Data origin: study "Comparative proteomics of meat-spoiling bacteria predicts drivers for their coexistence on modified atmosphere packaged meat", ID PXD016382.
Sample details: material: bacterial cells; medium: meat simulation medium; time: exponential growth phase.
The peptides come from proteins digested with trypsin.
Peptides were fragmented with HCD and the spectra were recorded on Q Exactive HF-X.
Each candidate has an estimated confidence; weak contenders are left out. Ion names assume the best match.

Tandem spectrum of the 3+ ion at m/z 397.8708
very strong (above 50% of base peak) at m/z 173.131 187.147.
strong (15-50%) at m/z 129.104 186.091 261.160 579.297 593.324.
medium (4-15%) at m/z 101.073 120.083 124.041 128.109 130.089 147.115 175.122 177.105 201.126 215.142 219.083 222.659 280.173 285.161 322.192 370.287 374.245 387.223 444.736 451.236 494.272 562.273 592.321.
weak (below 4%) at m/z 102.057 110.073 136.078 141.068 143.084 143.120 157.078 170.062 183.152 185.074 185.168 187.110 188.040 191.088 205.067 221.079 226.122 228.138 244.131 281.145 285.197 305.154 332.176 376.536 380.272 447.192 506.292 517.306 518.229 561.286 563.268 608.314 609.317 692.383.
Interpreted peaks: y3(2+) = 222.659, y8(2+) = 494.272, y1 = 175.122, y6(2+) = 387.223, y7(2+) = 444.736, y4(2+) = 280.173, b2 = 205.067, prec-64(3+) = 376.536, b2-64 = 141.068
Putative IDs: {"GM[Oxidation]VDVDDLRR": "90%"}
Mods: oxidation on M2; Elemental formula: C47H82N16O18S; Precursor mass error: +16.1 ppm; Explained intensity: 9%; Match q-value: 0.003; Residues whose order the peaks leave open: G1-M2, V5-D6, L8-R9